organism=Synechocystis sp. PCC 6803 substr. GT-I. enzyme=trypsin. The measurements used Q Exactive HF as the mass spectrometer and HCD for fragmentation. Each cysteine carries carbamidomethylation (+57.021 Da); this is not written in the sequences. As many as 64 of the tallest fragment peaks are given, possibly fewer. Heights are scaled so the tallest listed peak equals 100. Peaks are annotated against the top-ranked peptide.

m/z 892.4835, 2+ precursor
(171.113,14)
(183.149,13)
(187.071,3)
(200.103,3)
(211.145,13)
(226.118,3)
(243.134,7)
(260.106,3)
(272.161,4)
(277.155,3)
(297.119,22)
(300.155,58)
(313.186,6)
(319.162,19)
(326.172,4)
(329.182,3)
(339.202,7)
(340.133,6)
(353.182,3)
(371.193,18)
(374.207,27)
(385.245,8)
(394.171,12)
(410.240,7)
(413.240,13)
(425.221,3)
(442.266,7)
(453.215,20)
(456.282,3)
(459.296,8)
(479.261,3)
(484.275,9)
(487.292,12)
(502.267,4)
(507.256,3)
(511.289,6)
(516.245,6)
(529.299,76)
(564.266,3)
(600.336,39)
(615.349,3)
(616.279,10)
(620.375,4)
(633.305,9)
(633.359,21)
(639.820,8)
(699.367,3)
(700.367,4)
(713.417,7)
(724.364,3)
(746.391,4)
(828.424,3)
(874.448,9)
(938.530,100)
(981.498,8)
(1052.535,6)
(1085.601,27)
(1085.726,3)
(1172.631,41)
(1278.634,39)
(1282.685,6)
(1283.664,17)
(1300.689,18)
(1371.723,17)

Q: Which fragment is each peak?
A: y(3) (319.162), y(5) (529.299), y(6) (600.336), y(7) (713.417), y(9) (938.530), y(10) (1085.601), y(11) (1172.631), y(12) (1300.689), y(13) (1371.723), b(2) (171.113), b(3) (300.155), b(4) (413.240), b(5) (484.275), b(7) (699.367), y(5)-H2O (511.289), y(12)-H2O (1282.685), y(12)-NH3 (1283.664), b(8)-H2O (828.424), a(3) (272.161), a(4) (385.245), a(5) (456.282), int(PI-CO) (183.149), int(GE) (187.071), int(AQ) (200.103), int(PI) (211.145), int(PQ) (226.118), int(EL) (243.134), int(LAQ) (313.186), int(PQI) (339.202), int(GELA) (371.193), int(PQIA) (410.240), int(PQIAPI) (620.375)

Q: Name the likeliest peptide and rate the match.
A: LGELAQSFPQIAPIGDK - high

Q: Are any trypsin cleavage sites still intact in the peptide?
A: No, none.

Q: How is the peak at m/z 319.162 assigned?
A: m/z 319.162 is due to y(3), that is, the last 3 residues (GDK), charge 1+.

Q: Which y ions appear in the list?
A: y3, y5, y6, y7, y9, y10, y11, y12 and y13.